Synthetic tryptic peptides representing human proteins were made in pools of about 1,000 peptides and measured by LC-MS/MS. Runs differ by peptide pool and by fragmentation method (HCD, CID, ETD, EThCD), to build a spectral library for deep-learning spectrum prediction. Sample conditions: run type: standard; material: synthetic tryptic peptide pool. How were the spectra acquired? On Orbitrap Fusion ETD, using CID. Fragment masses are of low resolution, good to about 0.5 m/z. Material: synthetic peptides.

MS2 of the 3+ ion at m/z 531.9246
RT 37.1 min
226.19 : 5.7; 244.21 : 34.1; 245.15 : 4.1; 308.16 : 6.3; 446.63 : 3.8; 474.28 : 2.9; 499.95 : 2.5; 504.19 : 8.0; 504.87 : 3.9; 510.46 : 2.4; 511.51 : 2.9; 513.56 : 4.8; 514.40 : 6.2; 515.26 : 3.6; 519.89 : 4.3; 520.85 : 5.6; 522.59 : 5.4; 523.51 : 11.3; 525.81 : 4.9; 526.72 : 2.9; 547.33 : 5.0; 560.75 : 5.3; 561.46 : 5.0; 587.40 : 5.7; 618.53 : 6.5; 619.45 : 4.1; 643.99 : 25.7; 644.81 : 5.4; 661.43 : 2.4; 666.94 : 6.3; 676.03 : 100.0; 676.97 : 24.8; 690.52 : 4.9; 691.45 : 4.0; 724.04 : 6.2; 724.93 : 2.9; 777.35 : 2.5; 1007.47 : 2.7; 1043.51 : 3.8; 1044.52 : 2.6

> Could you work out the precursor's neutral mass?
Evaluating 3 × (m/z − 1.00728) gives 1592.752 Da.

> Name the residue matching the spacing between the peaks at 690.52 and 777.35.
Peak-to-peak difference 86.83; matches serine (S), residue mass 87.03.

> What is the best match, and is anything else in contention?
FC(+57.02)IRISDDIDDPK
Reliability: 99%

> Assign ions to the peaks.
244.21 (y2) | 474.28 (y4) | 643.99 (y11++) | 724.04 (y12++) | 308.16 (b2) | 690.52 (b5) | 777.35 (b6) | 1007.47 (b8) | 504.19 (b8++) | 560.75 (b9++) | 618.53 (b10++) | 676.03 (b11++) | 226.19 (y2-H2O)

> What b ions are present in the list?
b2, b5, b6, b8, b9, b10 and b11.